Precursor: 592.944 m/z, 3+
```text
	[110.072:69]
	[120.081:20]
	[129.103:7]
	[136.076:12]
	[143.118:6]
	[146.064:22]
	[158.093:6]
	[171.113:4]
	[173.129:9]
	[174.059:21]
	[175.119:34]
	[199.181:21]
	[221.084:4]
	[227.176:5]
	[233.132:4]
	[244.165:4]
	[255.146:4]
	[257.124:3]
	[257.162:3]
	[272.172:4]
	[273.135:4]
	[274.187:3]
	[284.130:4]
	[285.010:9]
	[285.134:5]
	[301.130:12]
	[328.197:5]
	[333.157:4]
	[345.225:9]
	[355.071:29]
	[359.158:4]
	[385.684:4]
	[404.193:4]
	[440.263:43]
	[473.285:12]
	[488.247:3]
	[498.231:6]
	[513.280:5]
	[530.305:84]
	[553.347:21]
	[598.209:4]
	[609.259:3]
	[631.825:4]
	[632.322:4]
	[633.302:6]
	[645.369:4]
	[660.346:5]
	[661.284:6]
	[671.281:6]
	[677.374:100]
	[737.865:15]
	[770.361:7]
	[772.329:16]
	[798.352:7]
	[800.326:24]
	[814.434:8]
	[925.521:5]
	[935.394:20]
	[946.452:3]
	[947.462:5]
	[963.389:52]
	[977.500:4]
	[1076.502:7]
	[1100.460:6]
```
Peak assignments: 175.119 = y(1) +R | 274.187 = y(2) +V | 345.225 = y(3) +A | 473.285 = y(4) +Q | 530.305 = y(5) +G | 677.374 = y(6) +F | 814.434 = y(7) +H | 977.500 = y(8) +Y | 631.825 = y(10)(2+) +RE | 737.865 = y(12)(2+) +PD | 174.059 = b(1) +[Acetyl]-M | 671.281 = b(5) | 800.326 = b(6) +E | 963.389 = b(7) +Y | 158.093 = y(1)-NH3 | 257.162 = y(2)-NH3 | 328.197 = y(3)-NH3 | 513.280 = y(5)-NH3 | 660.346 = y(6)-NH3 | 146.064 = a(1) | 772.329 = a(6) | 935.394 = a(7) | 143.118 = internal AV-CO | 171.113 = internal AV | 257.124 = internal GQA | 273.135 = internal YH-CO | 285.134 = internal HF | 301.130 = internal YH | 333.157 = internal FGQ | 404.193 = internal FGQA | 498.231 = internal EPDR | 798.352 = internal PDREYH | 110.072 = imm(H) | 120.081 = imm(F) | 136.076 = imm(Y) | 632.322 = y(10)(2+)+i
Putative peptide: [Acetyl]-MEPDREYHFGQAVR
P(correct): 0.99
Not ruled out: -
Modified residues: acetylation on the N-terminus
Monoisotopic mass: 1775.8050 Da
Intensity explained: 72%
Residues whose order the peaks leave open: P3-D4

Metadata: Sample from Homo sapiens. The peptide ions were fragmented by HCD.